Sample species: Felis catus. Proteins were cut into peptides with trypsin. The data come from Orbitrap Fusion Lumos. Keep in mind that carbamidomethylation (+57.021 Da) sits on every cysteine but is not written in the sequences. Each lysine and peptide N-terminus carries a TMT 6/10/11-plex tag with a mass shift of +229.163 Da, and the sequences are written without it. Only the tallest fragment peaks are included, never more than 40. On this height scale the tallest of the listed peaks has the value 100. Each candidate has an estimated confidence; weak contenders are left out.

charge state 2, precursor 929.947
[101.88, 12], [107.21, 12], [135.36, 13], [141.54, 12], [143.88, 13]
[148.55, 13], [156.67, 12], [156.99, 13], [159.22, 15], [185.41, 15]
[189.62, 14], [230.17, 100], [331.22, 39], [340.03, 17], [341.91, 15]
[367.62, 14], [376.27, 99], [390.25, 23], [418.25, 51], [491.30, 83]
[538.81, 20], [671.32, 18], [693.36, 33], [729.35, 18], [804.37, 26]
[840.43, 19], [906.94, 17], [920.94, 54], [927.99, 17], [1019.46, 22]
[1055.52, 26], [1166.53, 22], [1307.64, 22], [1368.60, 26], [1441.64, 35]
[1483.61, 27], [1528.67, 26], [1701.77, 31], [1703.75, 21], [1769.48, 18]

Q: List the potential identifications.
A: TSPCETNFSDDK - near certain

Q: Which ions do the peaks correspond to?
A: [(376.27, "y(1)"), (491.30, "y(2)"), (693.36, "y(4)"), (840.43, "y(5)"), (1055.52, "y(7)"), (1441.64, "y(10)"), (1528.67, "y(11)"), (331.22, "b(1)"), (418.25, "b(2)"), (804.37, "b(5)"), (1019.46, "b(7)"), (1166.53, "b(8)"), (1368.60, "b(10)"), (1483.61, "b(11)"), (390.25, "a(2)"), (920.94, "p-H2O^2"), (230.17, "tag ion")]

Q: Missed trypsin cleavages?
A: None were missed.

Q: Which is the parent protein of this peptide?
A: Podocalyxin (PODXL, A0ABI7WQR9), residues 384 to 395.

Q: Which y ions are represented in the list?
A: y1, y2, y4, y5, y7, y10 and y11.